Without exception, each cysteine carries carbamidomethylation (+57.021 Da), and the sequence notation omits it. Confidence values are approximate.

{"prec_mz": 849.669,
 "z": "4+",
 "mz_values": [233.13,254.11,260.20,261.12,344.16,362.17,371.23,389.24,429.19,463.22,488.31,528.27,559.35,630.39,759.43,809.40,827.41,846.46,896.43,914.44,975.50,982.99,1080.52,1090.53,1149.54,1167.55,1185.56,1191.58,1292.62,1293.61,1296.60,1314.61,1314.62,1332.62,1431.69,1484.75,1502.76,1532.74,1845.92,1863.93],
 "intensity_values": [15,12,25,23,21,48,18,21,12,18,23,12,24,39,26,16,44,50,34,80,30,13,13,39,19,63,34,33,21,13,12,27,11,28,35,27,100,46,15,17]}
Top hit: GFSHPTTVSPSSFVTPYTPLTTDESEAAVEIK
Probability: 0.99
Calculated mass: 3394.6456 Da; Share of listed intensity explained: 93%; Bond coverage: 19 of 31; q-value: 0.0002; Order taken from the database: G1-H4, P5-V8, P10-S12, P16-T18, P19-L20, I31-K32
Fragment assignments: 233.13 -> int PY-CO, 260.20 -> y2, 261.12 -> int PY, 344.16 -> int TPY-H2O, 362.17 -> int TPY, 371.23 -> y3-H2O, 389.24 -> y3, 429.19 -> b4, 463.22 -> int TPYT, 488.31 -> y4, 528.27 -> int PLTTD, 559.35 -> y5, 630.39 -> y6, 759.43 -> y7, 809.40 -> b8-H2O, 827.41 -> b8, 846.46 -> y8, 896.43 -> b9-H2O, 914.44 -> b9, 975.50 -> y9, 982.99 -> y18++, 1090.53 -> y10, 1167.55 -> b12-H2O, 1185.56 -> b12, 1191.58 -> y11, 1292.62 -> y12, 1314.61 -> b13-H2O, 1332.62 -> b13, 1431.69 -> b14, 1484.75 -> y14-H2O, 1502.76 -> y14, 1532.74 -> b15, 1845.92 -> y17-H2O, 1863.93 -> y17

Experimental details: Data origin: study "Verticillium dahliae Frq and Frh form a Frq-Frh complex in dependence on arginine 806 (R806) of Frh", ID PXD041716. The sample is from Verticillium dahliae JR2. Recorded for this sample: strain: JR2; material: mycelium; medium: simulated xylem medium; time: 2 days; extract: GFP pull-down eluate. The protease here was trypsin. Measured on Q Exactive HF. Fragment peaks have been charge-reduced to 1+ wherever their charge could be determined.